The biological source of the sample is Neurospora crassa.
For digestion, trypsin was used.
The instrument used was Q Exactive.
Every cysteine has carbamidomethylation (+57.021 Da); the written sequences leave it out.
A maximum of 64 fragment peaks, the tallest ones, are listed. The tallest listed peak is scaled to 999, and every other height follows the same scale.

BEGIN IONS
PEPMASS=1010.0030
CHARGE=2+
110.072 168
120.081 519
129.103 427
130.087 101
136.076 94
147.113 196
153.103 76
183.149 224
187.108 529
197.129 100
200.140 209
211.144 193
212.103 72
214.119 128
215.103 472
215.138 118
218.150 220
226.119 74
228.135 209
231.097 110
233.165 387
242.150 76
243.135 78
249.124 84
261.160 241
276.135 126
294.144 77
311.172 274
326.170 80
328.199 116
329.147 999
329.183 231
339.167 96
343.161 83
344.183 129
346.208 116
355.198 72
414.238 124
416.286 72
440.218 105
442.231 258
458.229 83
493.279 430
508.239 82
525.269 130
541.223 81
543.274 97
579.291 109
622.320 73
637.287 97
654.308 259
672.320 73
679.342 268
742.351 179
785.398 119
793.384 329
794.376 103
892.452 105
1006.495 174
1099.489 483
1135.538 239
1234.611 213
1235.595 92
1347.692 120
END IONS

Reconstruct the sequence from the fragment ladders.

A precursor at m/z 1010.0030 with charge 2+ means a neutral mass of 2017.991 Da.

Here is the y series, read from the C-terminus and starting from water plus a proton (19.018):
y1 147.113: +128.095 = K
y2 218.150: +71.037 = A
y3 346.208: +128.058 = Q
y4 493.279: +147.071 = F
y5 622.320: +129.041 = E
y6 679.342: +57.022 = G
y7 793.384: +114.042 = N
y8 892.452: +99.068 = V
y9 1006.495: +114.043 = N
y10 1135.538: +129.043 = E
y11 1234.611: +99.073 = V
y12 1347.692: +113.081 = L/I
From: last y ion; to: whole peptide (MH+); difference: 671.31 = a gap, not read here

Reading the b ions from the N-terminus, with a proton (1.007) as the start:
b2 215.103: +214.096 = a gap that could be D + V
b3 329.147: +114.044 = N
b4 442.231: +113.084 = L/I
b5 543.274: +101.043 = T
b6 672.320: +129.046 = E
b7 785.398: +113.078 = L/I

So far the sequence reads [214.096 Da]NLTELVENVNGEFQAK, with masses in place of the unread parts. I and L are not distinguished.

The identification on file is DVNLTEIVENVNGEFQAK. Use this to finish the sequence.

The gap of 214.096 is DV, calculated 214.095.
The peptide's calculated mass is 2017.996 Da.

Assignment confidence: 99%
What each peak is: Imm-F 120.081; y1-H2O 129.103; y1-NH3 130.087; y1 147.113; a2 187.108; int(LT-H2O) 197.129; y2-H2O 200.140; int(VN) 214.119; b2 215.103; int(LT) 215.138; y2 218.150; int(NL) 228.135; int(TE) 231.097; int(EI) 243.135; int(FQ) 276.135; int(LTE-H2O) 326.170; y3-H2O 328.199; b3 329.147; y3-NH3 329.183; int(VEN) 343.161; int(LTE) 344.183; y3 346.208; a4 414.238; b4 442.231; y4 493.279; b5-H2O 525.269; b5 543.274; y5 622.320; b6-H2O 654.308; b6 672.320; y6 679.342; b7 785.398; y7 793.384; y8 892.452; y9 1006.495; y10 1135.538; y11 1234.611; y12 1347.692